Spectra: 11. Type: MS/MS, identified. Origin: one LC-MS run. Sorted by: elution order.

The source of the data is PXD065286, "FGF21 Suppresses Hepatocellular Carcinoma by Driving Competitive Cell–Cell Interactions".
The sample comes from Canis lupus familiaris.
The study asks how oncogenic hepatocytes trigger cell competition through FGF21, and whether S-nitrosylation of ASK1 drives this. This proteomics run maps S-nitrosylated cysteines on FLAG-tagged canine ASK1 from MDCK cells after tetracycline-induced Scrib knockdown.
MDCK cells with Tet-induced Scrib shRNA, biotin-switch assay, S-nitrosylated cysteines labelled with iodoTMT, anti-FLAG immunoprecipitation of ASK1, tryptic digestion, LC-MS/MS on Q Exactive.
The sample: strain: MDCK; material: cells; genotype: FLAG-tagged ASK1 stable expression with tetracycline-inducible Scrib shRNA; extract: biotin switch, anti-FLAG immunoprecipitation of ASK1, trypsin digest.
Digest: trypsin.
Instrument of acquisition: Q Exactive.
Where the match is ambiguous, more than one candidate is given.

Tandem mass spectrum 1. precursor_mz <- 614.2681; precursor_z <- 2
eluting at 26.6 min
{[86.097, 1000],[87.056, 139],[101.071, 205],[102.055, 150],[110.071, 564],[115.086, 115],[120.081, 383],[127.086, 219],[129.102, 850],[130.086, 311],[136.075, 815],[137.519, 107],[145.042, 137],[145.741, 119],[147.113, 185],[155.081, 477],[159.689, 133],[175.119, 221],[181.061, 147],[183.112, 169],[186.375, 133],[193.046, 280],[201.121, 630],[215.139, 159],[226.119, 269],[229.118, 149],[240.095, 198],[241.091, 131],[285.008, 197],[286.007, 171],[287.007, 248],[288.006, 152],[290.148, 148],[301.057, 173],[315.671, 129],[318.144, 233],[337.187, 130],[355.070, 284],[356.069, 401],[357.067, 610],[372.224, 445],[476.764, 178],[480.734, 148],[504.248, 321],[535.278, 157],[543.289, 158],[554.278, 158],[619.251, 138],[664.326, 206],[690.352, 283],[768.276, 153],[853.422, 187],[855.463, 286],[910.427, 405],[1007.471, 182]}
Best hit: C[+45.9877]APGYFGNPQK (prob. 90%)
Fragment matches:
147.11,y1+
372.22,y3+
543.29,y5+
690.35,y6+
853.42,y7+
910.43,y8+
504.25,y9++
129.10,y1-H2O+
130.09,y1-NH3+
193.05,a2+
226.12,int. APG
318.14,int. PGY
87.06,imm N
101.07,imm Q
120.08,imm F
136.08,imm Y

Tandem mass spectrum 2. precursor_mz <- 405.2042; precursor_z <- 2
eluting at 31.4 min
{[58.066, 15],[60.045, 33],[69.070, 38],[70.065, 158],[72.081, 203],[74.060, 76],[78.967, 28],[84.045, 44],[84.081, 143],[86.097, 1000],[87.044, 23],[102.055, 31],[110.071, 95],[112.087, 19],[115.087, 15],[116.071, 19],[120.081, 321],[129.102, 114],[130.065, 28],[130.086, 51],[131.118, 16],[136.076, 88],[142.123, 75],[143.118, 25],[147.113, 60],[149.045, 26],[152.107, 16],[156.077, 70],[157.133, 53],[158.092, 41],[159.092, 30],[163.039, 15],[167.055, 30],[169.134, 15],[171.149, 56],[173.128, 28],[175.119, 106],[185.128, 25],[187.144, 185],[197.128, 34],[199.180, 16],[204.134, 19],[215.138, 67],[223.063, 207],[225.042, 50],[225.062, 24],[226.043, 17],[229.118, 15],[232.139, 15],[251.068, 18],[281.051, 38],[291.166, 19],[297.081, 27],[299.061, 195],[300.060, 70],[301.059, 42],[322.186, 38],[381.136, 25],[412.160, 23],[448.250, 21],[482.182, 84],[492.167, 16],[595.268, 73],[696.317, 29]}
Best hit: ITLTC[+45.9877]GR (prob. 90%)
Fragment matches:
175.12,y1+
232.14,y2+
381.14,y3+
482.18,y4+
595.27,y5+
696.32,y6+
215.14,b2+
158.09,y1-NH3+
197.13,b2-H2O+
187.14,a2+
74.06,imm T
86.10,imm L/I
112.09,imm R-NH3

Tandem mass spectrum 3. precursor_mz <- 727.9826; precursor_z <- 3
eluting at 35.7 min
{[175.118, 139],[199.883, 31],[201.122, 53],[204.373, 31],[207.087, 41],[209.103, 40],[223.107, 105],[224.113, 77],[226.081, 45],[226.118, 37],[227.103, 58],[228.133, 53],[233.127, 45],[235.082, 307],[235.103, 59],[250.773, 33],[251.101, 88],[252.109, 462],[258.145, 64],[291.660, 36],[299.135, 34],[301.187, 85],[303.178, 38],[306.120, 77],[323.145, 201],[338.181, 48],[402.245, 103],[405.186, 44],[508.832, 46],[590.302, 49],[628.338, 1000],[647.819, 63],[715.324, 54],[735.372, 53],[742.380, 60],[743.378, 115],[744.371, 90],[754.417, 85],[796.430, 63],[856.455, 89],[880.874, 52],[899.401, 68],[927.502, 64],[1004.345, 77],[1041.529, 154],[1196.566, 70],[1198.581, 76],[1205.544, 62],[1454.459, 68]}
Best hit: NHAVVC[+45.9877]QGC[+45.9877]HNAIDPEVQR (prob. 90%)
Fragment matches:
175.12,y1+
303.18,y2+
402.25,y3+
628.34,y5+
743.38,y6+
856.46,y7+
927.50,y8+
1041.53,y9+
880.87,y15++
252.11,b2+
323.15,b3+
1004.35,b9+
235.08,b2-NH3+
306.12,b3-NH3+
405.19,b4-NH3+
224.11,a2+
209.10,int. HA
227.10,int. PE
228.13,int. VQ

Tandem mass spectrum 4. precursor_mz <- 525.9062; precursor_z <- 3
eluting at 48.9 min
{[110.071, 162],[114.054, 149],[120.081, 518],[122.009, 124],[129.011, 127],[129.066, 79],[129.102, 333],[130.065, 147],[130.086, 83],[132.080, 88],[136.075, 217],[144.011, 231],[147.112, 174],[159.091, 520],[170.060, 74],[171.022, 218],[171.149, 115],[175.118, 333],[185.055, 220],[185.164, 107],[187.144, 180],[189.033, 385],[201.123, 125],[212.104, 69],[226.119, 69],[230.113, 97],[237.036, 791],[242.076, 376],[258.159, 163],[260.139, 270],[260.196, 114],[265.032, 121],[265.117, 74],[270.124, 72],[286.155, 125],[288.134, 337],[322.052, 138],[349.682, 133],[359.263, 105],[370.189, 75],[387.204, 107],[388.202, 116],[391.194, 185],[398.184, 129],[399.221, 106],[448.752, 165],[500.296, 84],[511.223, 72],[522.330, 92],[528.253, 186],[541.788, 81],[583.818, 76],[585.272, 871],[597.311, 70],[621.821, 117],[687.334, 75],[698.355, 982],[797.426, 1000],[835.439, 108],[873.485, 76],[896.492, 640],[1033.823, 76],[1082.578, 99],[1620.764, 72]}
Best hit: DC[+45.9877]GATWVVLGHSER (prob. 90%)
Fragment matches:
175.12,y1+
391.19,y3+
528.25,y4+
585.27,y5+
698.36,y6+
349.68,y6++
797.43,y7+
399.22,y7++
896.49,y8+
448.75,y8++
1082.58,y9+
541.79,y9++
265.03,b2+
322.05,b3+
286.16,y2-H2O+
511.22,y4-NH3+
237.04,a2+
129.07,int. GA
212.10,int. GAT-H2O
230.11,int. GAT
260.14,int. TW-CO
270.12,int. TW-H2O
288.13,int. TW
387.20,int. TWV
110.07,imm H
159.09,imm W

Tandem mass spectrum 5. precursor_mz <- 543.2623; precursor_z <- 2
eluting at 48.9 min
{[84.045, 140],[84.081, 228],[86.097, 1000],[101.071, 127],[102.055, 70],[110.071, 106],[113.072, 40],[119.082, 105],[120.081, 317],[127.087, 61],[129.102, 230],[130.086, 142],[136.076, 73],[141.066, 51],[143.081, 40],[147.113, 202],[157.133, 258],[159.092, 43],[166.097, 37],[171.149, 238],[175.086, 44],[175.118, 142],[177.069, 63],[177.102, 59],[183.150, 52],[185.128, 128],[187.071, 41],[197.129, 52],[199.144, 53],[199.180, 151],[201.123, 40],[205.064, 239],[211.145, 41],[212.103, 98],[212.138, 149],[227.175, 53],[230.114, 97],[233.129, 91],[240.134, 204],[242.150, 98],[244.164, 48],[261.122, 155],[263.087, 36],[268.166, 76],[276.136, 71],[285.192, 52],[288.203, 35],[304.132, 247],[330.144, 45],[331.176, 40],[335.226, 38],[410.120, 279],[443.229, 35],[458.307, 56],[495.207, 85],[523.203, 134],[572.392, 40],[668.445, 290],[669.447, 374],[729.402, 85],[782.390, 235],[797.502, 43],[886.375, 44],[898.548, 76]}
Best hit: M[+15.9949]GVPYC[+45.9877]IIK (prob. 90%)
Fragment matches:
147.11,y1+
782.39,y6+
205.06,b2+
304.13,b3+
129.10,y1-H2O+
130.09,y1-NH3+
141.07,b2-CH4SO+
240.13,b3-CH4SO+
177.07,a2+
276.14,a3+
410.12,int. PYC[+45.9877]
523.20,int. PYC[+45.9877]I
84.08,imm K-NH3
86.10,imm L/I
136.08,imm Y

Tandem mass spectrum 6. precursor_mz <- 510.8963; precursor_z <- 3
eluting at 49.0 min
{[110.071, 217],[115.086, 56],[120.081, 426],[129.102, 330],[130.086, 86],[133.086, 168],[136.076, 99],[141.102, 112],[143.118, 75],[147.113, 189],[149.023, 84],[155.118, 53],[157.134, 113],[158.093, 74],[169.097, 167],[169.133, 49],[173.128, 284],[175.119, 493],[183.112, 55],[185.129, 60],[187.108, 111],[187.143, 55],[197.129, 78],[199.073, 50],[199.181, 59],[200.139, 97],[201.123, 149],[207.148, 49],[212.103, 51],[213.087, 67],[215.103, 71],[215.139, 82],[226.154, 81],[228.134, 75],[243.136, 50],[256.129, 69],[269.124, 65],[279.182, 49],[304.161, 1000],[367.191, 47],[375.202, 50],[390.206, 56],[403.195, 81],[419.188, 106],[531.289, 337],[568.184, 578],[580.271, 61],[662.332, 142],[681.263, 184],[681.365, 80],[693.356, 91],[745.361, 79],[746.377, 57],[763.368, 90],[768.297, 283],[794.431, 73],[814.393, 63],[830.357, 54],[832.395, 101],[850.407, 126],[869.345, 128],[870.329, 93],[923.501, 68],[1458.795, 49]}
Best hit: KPASFMTSIC[+45.9877]DER (prob. 90%)
Fragment matches:
175.12,y1+
304.16,y2+
419.19,y3+
568.18,y4+
681.26,y5+
768.30,y6+
869.35,y7+
226.15,b2+
531.29,b5+
662.33,b6+
763.37,b7+
850.41,b8+
158.09,y1-NH3+
279.18,b3-H2O+
367.19,b4-NH3+
745.36,b7-H2O+
832.40,b8-H2O+
141.10,int. PA-CO
169.10,int. PA
173.13,int. SI-CO
183.11,int. SI-H2O
201.12,int. SI
256.13,int. PAS
403.20,int. PASF
120.08,imm F

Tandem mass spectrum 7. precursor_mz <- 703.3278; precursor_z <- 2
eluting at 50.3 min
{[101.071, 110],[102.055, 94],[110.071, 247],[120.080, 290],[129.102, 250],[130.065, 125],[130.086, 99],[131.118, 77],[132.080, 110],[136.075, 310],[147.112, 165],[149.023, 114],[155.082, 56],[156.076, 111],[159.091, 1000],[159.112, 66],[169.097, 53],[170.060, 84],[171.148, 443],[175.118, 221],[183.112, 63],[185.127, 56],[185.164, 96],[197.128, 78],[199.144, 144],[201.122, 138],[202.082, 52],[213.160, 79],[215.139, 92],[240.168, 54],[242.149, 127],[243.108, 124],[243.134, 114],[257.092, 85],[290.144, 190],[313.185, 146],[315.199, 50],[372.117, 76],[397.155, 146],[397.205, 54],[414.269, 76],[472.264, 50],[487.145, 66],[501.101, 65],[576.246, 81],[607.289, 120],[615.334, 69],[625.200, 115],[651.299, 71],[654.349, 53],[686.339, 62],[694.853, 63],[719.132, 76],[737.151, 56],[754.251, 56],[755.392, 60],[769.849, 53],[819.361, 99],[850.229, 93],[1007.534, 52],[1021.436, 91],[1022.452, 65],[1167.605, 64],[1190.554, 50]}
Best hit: VVWSDDPPLC[+45.9877]TK (prob. 90%)
Fragment matches:
147.11,y1+
397.16,y3+
607.29,y5+
819.36,y7+
1021.44,y9+
199.14,b2+
472.26,b4+
129.10,y1-H2O+
130.09,y1-NH3+
686.34,y6-H2O+
171.15,a2+
159.09,imm W

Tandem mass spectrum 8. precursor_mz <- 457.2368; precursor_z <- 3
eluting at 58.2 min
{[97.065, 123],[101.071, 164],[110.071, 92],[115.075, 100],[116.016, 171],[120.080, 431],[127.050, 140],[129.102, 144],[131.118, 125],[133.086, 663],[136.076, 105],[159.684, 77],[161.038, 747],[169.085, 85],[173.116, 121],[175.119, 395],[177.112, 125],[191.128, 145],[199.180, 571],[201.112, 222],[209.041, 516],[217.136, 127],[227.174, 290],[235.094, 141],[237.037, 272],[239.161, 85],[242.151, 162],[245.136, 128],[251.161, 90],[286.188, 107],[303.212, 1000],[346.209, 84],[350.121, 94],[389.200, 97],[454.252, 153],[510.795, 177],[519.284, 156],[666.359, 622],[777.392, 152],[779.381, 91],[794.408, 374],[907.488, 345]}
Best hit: SC[+45.9877]LLLQFTDKR (prob. 90%)
Fragment matches:
175.12,y1+
303.21,y2+
519.28,y4+
666.36,y5+
794.41,y6+
907.49,y7+
454.25,y7++
510.80,y8++
237.04,b2+
350.12,b3+
286.19,y2-NH3+
201.11,y3-NH3++
777.39,y6-NH3+
389.20,y6-NH3++
209.04,a2+
199.18,int. LL-CO
227.17,int. LL
242.15,int. LQ
101.07,imm Q
120.08,imm F

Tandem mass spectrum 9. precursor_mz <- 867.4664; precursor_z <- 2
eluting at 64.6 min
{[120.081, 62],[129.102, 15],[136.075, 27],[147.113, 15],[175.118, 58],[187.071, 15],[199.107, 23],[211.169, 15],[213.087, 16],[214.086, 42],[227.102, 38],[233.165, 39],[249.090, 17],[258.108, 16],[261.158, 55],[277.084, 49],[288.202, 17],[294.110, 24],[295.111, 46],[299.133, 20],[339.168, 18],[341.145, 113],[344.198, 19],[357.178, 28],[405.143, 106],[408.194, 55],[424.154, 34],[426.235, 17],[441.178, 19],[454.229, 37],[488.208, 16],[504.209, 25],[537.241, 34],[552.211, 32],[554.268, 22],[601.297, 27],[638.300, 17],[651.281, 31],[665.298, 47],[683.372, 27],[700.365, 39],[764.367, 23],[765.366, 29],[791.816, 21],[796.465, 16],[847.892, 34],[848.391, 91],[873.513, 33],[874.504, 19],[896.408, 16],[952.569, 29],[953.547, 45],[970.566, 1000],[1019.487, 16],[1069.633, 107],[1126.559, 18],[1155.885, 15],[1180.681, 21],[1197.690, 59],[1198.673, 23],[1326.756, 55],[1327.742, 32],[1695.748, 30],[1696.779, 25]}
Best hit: IFM[Oxidation]EQVPGGSLSALLR (prob. 99%)
Fragment matches:
175.12,y1+
288.20,y2+
873.51,y9+
970.57,y10+
1069.63,y11+
1197.69,y12+
261.16,b2+
408.19,b3+
537.24,b4+
665.30,b5+
764.37,b6+
953.55,y10-NH3+
344.20,b3-CH4SO+
601.30,b5-CH4SO+
700.37,b6-CH4SO+
233.17,a2+
249.09,int. M[Oxidation]E-CO
258.11,int. EQ
277.08,int. M[Oxidation]E
295.11,int. FM[Oxidation]
299.13,int. PGGS
339.17,int. EQV-H2O
357.18,int. EQV
405.14,int. M[Oxidation]EQ
424.15,int. FM[Oxidation]E
454.23,int. EQVP
504.21,int. M[Oxidation]EQV
552.21,int. FM[Oxidation]EQ
120.08,imm F

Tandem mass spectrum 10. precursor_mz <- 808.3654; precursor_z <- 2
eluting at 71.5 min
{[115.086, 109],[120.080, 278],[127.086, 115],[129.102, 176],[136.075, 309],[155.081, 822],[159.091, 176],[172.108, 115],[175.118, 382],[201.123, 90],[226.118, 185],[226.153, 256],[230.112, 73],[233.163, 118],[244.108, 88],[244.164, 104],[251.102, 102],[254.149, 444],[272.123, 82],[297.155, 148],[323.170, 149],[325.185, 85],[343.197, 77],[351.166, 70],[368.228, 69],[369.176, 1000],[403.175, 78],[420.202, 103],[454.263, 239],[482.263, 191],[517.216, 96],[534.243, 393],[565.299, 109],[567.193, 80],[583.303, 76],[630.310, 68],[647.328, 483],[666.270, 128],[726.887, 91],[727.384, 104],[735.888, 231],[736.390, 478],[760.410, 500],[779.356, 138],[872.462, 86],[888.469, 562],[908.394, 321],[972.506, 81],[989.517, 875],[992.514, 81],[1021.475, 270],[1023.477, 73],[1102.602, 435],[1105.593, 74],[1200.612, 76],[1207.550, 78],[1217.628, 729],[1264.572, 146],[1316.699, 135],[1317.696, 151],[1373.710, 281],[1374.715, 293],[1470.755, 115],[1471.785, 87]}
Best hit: TSYGWIEIVGC[+45.9877]ADR (prob. 90%)
Fragment matches:
175.12,y1+
567.19,y5+
666.27,y6+
779.36,y7+
908.39,y8+
1021.48,y9+
1207.55,y10+
1264.57,y11+
136.08,imm Y
159.09,imm W

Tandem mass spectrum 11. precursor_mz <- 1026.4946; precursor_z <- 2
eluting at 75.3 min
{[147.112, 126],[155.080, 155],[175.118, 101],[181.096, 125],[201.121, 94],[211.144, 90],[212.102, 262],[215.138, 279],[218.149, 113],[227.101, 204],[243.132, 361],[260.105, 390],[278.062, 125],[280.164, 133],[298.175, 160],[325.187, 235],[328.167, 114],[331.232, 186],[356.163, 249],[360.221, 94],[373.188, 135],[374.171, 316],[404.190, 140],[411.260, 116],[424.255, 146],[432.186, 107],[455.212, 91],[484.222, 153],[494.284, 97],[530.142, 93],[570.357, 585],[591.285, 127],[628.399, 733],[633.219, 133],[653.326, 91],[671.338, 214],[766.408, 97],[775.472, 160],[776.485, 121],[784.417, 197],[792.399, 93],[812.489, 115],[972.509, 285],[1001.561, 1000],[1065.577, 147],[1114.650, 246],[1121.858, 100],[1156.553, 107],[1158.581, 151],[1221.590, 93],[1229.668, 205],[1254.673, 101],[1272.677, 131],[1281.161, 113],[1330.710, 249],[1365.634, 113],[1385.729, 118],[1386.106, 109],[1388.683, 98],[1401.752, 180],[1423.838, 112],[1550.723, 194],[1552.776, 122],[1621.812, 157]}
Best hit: ELMQC[+45.9877]ATDLPEFPTVLAK (prob. 90%)
Fragment matches:
147.11,y1+
218.15,y2+
331.23,y3+
628.40,y6+
775.47,y7+
1001.56,y9+
1114.65,y10+
1229.67,y11+
1330.71,y12+
1401.75,y13+
243.13,b2+
374.17,b3+
201.12,y2-NH3+
356.16,b3-H2O+
484.22,b4-H2O+
633.22,b5-H2O+
215.14,a2+
211.14,int. LP
227.10,int. PE
260.11,int. MQ
278.06,int. QC[+45.9877]
280.16,int. PTV-H2O
298.18,int. PTV
373.19,int. LMQ
411.26,int. PTVL
455.21,int. DLPE
671.34,int. PEFPTV